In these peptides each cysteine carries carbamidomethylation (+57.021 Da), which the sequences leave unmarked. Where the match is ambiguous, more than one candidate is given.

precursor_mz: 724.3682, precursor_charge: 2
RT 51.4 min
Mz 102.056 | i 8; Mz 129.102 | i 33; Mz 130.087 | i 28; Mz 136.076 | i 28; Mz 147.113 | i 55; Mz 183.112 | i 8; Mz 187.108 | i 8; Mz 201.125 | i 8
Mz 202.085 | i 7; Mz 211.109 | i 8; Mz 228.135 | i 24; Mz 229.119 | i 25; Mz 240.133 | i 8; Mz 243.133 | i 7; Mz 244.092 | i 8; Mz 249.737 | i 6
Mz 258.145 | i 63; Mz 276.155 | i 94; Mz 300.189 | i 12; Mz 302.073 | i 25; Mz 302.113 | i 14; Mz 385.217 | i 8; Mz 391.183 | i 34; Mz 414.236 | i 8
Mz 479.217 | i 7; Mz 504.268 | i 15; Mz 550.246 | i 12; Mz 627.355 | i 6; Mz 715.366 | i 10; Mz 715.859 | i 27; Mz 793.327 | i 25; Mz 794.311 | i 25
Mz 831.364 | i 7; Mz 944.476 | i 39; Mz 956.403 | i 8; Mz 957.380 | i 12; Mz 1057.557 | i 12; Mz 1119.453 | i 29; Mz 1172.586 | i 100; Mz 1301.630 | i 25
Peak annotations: 147.113 -> y1 +K; 276.155 -> y2 +E; 391.183 -> y3 +D; 504.268 -> y4 +L; 385.217 -> b3 +RVE; 627.355 -> b5 +EL; 944.476 -> b8 +TSE; 1057.557 -> b9 +L; 1172.586 -> b10 +D; 1301.630 -> b11 +E; 129.102 -> y1-18; 130.087 -> y1-17; 258.145 -> y2-18; 715.366 -> prec-18^2; 715.859 -> prec-17^2; 201.125 -> VE-28 internal; 211.109 -> VE-18 internal; 229.119 -> VE internal; 243.133 -> EL internal; 102.056 -> imm E
Possible identities:
  RVEELTSELDEK 99%
Formula: C60H102N16O25
Mass error: +1.1 ppm
Share of listed intensity explained: 68%
Stretches of unproven order: R1-E3, E4-L5, T6-E8

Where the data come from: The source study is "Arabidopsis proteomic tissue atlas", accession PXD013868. Sampled organism(s): Arabidopsis thaliana. Recorded for this sample: strain: Columbia-0; genotype: wild type. Enzymatic digestion was performed using trypsin. Acquired on Q Exactive HF with HCD.